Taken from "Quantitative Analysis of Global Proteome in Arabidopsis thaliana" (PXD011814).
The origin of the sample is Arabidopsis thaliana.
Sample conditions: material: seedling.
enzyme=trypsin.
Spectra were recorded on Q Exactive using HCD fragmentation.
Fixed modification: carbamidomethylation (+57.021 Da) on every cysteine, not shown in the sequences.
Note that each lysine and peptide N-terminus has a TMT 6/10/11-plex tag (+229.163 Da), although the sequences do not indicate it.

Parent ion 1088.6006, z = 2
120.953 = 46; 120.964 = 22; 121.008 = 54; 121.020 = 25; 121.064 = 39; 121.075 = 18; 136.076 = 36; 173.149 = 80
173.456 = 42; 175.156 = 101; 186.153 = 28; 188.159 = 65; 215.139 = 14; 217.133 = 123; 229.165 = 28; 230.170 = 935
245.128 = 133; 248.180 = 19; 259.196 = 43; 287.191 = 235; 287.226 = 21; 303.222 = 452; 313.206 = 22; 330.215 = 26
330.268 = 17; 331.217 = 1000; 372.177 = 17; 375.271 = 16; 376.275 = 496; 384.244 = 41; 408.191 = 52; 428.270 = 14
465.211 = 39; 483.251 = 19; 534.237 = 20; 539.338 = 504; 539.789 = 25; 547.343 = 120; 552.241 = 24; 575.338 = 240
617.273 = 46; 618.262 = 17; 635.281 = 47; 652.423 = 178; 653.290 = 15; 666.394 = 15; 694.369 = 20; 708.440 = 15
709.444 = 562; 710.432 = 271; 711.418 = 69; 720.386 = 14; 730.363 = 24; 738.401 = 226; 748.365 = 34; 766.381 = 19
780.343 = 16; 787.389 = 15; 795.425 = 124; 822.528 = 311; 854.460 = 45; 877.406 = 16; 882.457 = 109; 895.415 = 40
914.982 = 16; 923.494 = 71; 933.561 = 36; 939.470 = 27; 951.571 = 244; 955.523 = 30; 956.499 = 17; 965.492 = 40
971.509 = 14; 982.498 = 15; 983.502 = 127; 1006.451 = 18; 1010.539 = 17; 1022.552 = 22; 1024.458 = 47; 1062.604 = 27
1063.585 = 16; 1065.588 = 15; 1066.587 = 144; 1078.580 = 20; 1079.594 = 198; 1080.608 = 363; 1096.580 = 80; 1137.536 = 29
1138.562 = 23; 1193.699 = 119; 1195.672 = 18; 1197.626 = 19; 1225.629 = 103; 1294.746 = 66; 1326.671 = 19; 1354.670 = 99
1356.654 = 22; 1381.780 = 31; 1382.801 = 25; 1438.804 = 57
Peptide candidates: {"TPFYGSTLEELGLYK": 0.99}
Elemental formula: C97[13C]8H160N18[15N]2O29 | Intensity explained: 77% | Backbone bonds with an ion: 14 of 14 | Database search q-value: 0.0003 | Neutral mass: 2175.187 Da
Fragment assignments:
m/z 376.275: y1
m/z 539.338: y2
m/z 652.423: y3
m/z 709.444: y4
m/z 822.528: y5
m/z 951.571: y6
m/z 1080.608: y7
m/z 1193.699: y8
m/z 1294.746: y9
m/z 1381.780: y10
m/z 1438.804: y11
m/z 923.494: y14++
m/z 331.217: b1
m/z 428.270: b2
m/z 575.338: b3
m/z 738.401: b4
m/z 795.425: b5
m/z 882.457: b6
m/z 983.502: b7
m/z 1096.580: b8
m/z 1225.629: b9
m/z 1354.670: b10
m/z 933.561: y6-H2O
m/z 1062.604: y7-H2O
m/z 1063.585: y7-NH3
m/z 914.982: y14-NH3++
m/z 720.386: b4-H2O
m/z 965.492: b7-H2O
m/z 1078.580: b8-H2O
m/z 303.222: a1
m/z 547.343: a3
m/z 854.460: a6
m/z 1326.671: a10
m/z 1079.594: precursor-H2O++
m/z 215.139: int TL
m/z 217.133: int PF-CO
m/z 245.128: int PF
m/z 372.177: int LEE
m/z 408.191: int PFY
m/z 465.211: int PFYG
m/z 552.241: int PFYGS
m/z 653.290: int PFYGST
m/z 136.076: Imm-Y
m/z 230.170: intact tag